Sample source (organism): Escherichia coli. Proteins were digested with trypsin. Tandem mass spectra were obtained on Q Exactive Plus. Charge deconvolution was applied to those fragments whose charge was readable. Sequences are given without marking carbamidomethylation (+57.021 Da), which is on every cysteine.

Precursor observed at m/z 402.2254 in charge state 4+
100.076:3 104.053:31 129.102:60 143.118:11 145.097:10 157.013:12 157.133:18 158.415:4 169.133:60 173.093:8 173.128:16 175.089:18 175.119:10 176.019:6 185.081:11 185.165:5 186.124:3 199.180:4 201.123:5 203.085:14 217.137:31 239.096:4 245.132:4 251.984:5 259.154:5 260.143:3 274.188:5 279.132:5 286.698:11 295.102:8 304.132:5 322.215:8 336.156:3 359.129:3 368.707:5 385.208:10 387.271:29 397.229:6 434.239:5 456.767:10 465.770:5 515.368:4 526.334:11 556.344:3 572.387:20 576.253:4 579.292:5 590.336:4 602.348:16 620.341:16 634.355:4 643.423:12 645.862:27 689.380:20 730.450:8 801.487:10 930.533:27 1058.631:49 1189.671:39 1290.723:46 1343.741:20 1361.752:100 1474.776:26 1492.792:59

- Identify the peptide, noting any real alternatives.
  LMATMKEASAGKLVR, probability 99%

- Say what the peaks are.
  y13+ at 1361.752 | y14+ at 1492.792 | y10+ at 1058.631 | y12+ at 1290.723 | y11+ at 1189.671 | a2+ at 217.137 | imm. M at 104.053 | y3+ at 387.271 | y9+ at 930.533 | y12++ at 645.862 | y14-H2O+ at 1474.776 | y5+ at 572.387 | y13-H2O+ at 1343.741 | int MA-CO at 175.089 | int MA at 203.085 | y6+ at 643.423 | y5++ at 286.698 | y8+ at 801.487 | int AT-CO at 145.097 | y1+ at 175.119 | y9-H2O++ at 456.767 | int AT at 173.093 | y6++ at 322.215 | y7+ at 730.450 | y11+++ at 397.229 | y9++ at 465.770 | y2+ at 274.188 | int MAT at 304.132 | b2+ at 245.132 | y4+ at 515.368 | int GK at 186.124 | int MK at 260.143

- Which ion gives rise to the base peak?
  The signal at m/z 1361.752 corresponds to y13+, namely the last 13 residues (ATMKEASAGKLVR), charge 1+.

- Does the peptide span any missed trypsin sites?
  Missed after K6 and K12; count 2.